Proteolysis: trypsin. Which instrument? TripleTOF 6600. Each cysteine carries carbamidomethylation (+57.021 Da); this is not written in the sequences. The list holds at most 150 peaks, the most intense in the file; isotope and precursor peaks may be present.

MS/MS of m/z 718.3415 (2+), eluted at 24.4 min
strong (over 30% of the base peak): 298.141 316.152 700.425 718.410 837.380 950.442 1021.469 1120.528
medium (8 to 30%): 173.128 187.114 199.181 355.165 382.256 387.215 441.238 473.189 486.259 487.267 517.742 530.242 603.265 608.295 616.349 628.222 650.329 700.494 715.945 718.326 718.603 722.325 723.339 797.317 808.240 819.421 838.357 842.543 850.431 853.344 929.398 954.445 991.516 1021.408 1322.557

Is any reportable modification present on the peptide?
Nope.

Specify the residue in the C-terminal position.
R = arginine.

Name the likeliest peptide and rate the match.
LSDVALDNFDGNR
Confidence: 0.99

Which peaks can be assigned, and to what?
{"1021.469": "y9", "950.442": "y8", "837.380": "y7", "316.152": "b3", "298.141": "b3-H2O", "1120.528": "y10", "486.259": "b5", "722.325": "y6", "1322.557": "y12", "173.128": "a2", "608.295": "y5"}

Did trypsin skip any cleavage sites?
There are none.

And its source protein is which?
EGF-like domain-containing protein (T265_13202, A0A074ZT72), residues 849 to 861 (other genes whose proteins hold it: 1).

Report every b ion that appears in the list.
b3 and b5.